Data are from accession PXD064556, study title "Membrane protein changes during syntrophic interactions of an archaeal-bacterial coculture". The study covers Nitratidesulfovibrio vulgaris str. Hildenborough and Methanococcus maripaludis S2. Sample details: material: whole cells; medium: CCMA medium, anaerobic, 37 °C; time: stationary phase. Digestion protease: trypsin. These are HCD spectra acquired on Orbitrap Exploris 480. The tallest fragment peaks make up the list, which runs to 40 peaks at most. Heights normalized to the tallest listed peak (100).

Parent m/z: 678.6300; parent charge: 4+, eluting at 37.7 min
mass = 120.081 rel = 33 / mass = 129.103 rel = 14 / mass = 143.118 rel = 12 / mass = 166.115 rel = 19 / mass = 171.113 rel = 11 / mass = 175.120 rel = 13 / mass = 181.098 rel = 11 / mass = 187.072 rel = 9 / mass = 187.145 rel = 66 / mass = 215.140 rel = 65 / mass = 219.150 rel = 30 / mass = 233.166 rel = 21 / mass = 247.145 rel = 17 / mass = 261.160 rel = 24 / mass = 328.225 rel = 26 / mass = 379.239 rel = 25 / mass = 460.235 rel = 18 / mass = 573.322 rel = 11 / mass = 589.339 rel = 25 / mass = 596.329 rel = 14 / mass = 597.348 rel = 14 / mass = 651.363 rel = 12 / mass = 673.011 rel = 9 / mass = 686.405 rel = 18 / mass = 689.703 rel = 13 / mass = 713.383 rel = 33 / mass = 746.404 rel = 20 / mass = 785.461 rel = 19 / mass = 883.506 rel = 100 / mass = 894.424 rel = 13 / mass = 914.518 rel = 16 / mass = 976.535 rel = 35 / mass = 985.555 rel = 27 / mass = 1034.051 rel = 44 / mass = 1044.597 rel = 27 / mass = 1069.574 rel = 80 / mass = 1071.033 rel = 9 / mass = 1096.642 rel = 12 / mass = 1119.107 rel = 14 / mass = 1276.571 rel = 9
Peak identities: 120.081 immonium F, 129.103 y1-H2O, 143.118 int(VA-CO), 171.113 int(VA), 187.072 int(AD), 187.145 a2, 215.140 b2, 219.150 int(FV-CO), 233.166 int(LF-CO), 247.145 int(FV), 261.160 int(LF), 328.225 b3, 589.339 y16^3+, 651.363 y18^3+, 689.703 y19^3+, 713.383 y20^3+, 746.404 y21^3+, 883.506 y16^2+, 976.535 y18^2+, 1034.051 y19^2+, 1069.574 y20^2+, 1119.107 y21^2+
What it could be:
  TLLFVADGEPVAALVRGDRELNEVK	probable, 90%
Modified residues: none
Bond coverage: 7 of 24
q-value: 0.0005
Measured neutral mass: 2710.491 Da